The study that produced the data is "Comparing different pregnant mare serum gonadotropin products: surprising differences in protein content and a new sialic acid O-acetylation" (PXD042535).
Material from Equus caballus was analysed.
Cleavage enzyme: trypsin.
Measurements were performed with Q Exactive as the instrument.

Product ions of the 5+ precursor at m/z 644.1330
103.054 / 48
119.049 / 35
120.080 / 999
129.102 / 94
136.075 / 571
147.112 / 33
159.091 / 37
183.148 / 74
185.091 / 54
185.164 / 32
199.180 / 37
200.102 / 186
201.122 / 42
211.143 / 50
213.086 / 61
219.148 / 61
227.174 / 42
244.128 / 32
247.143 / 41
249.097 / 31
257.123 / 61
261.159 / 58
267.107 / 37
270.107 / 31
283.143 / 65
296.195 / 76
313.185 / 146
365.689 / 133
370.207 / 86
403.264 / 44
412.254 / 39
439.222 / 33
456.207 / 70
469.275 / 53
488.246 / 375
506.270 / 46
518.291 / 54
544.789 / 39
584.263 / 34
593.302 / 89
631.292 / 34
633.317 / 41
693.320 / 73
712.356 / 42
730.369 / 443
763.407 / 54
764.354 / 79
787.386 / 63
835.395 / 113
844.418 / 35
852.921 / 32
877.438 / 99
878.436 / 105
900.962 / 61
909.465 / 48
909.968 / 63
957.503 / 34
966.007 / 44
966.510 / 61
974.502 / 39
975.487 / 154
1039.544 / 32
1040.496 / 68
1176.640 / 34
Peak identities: y(1) +K 147.112; y(3) +KQ 403.264; y(4) +D 518.291; y(5) +D 633.317; y(7) +FP 877.438; y(7) 2+ 439.222; y(8) +Y 1040.496; b(2) +EH 267.107; b(5) +IGH[+57.0215] 631.292; b(6) 3+ +V 244.128; b(14) 2+ 852.921; b(15) 2+ +I 909.465; b(16) 2+ +L 966.007; b(17) 2+ +F 1039.544; y(1)-H2O 129.102; b(2)-H2O 249.097; b(14)-NH3 2+ 844.418; b(16)-NH3 2+ 957.503; int. PS 185.091; int. II-CO 199.180; int. SI 201.122; int. DP 213.086; int. FV-CO 219.148; int. II 227.174; int. FV 247.143; int. LF 261.159; int. PDDK 456.207; int. PDDKQ 584.263; Imm-F 120.080; Imm-Y 136.075; Imm-W 159.091; y(7) iso1 878.436; b(15) 2+ iso1 909.968; b(16) 2+ iso1 966.510
Best match: EHIGH[+57.0215]VWFTKDPSIILFVYFPDDKQK
Confidence in the match: 35%
Runners-up: none found
Measured neutral mass: 3215.629 Da